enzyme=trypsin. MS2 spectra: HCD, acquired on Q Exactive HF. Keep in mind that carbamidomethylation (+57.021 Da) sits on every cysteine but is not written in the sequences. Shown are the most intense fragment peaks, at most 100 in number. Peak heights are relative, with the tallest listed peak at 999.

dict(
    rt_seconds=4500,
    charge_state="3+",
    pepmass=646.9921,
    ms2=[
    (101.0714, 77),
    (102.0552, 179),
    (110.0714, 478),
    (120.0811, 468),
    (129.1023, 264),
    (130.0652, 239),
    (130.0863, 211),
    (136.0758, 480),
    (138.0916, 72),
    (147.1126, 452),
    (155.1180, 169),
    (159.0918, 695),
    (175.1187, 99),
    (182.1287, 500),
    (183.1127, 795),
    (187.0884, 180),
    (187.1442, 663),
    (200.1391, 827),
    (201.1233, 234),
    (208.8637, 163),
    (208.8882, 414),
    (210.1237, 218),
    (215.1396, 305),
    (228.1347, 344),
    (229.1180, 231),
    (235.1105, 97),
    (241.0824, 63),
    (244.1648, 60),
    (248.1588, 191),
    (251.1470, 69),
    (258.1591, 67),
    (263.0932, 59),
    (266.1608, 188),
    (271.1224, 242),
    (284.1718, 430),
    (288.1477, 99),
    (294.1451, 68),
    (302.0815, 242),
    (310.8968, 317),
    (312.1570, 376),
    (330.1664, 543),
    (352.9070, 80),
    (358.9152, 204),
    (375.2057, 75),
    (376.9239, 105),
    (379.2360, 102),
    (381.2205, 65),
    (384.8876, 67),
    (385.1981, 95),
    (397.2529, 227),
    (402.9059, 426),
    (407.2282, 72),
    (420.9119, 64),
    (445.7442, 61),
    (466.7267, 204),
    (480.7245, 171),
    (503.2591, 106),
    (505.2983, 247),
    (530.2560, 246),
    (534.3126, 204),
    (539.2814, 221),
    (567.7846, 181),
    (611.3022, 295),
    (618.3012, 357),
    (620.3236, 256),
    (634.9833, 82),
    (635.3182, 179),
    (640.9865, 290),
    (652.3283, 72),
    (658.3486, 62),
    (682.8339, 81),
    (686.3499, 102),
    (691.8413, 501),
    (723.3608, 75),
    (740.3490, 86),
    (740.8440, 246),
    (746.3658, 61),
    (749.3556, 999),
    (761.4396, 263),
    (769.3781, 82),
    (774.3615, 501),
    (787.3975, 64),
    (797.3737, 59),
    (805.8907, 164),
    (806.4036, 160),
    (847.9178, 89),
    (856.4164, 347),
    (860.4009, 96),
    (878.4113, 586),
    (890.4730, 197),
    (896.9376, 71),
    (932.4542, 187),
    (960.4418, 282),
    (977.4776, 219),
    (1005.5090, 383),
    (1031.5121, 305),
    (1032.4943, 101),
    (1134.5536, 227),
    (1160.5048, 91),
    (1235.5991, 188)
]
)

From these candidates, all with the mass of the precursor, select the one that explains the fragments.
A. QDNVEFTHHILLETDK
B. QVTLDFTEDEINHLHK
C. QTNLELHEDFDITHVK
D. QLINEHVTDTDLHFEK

Choice B (QVTLDFTEDEINHLHK).

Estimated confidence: 99%
Explained peaks: y1 at 147.1126, y2 at 284.1718, y3 at 397.2529, y4 at 534.3126, y6 at 761.4396, y6++ at 381.2205, y7 at 890.4730, y7++ at 445.7442, y8 at 1005.5090, y8++ at 503.2591, y9 at 1134.5536, y9++ at 567.7846, y10 at 1235.5991, y10++ at 618.3012, y11++ at 691.8413, y12++ at 749.3556, y13++ at 805.8907, y14++ at 856.4164, b2 at 228.1347, b15++ at 896.9376, y1-H2O at 129.1023, y1-NH3 at 130.0863, y2-H2O at 266.1608, y11-H2O++ at 682.8339, y12-H2O++ at 740.3490, y12-NH3++ at 740.8440, y13-NH3++ at 797.3737, b2-H2O at 210.1237, b3-NH3 at 312.1570, b5-H2O at 539.2814, b6-H2O at 686.3499, b7-H2O at 787.3975, b10-H2O at 1160.5048, a1 at 101.0714, a2 at 200.1391, parent-H2O+++ at 640.9865, int. VT-H2O at 183.1127, int. TL-CO at 187.1442, int. VT at 201.1233, int. TL at 215.1396, int. LD at 229.1180, int. TLD at 330.1664, immonium E at 102.0552, immonium H at 110.0714, immonium F at 120.0811
Probable co-eluting peptide: MRPPEYWVEEDGSITK [z=3] - y2 at 248.1588, b2 at 288.1477, b3 at 385.1981, y5 at 505.2983, y6 at 620.3236, b6 at 774.3615, y8 at 878.4113, b7 at 960.4418, y9 at 977.4776